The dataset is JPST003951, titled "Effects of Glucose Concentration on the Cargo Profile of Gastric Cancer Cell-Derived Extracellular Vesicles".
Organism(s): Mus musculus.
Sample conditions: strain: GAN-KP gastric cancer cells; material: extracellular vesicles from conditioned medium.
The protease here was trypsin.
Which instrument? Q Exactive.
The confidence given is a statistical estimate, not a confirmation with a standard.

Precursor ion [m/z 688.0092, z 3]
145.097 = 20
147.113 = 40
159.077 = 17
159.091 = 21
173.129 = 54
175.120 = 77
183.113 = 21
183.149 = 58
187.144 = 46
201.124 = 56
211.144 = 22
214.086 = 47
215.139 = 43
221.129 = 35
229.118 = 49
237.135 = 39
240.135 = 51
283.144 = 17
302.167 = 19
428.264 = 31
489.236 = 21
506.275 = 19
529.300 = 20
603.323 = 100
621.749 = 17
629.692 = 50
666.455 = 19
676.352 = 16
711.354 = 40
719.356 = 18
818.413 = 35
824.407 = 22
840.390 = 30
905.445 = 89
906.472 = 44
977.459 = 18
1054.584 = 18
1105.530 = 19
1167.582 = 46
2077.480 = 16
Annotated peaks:
m/z 175.12: y1
m/z 711.35: y5
m/z 840.39: y6
m/z 977.46: y7
m/z 489.24: y7++
m/z 1105.53: y8
m/z 159.08: b2
m/z 529.30: b5
m/z 159.09: imm W
Suggested sequence: SAEKLWELQHEIEMYR (prob. 90%)
PTMs: none; Chemical formula: C92H140N24O28S; Calculated monoisotopic mass: 2060.9990 Da; Error: +3.3 ppm; Explained intensity: 19%; Backbone bonds with an ion: 7 of 15; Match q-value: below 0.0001; Taxon: Mus musculus; Measured neutral mass: 2061.006 Da; Order not shown by the fragments: S1-A2, E3-L5, W6-L8, I12-Y15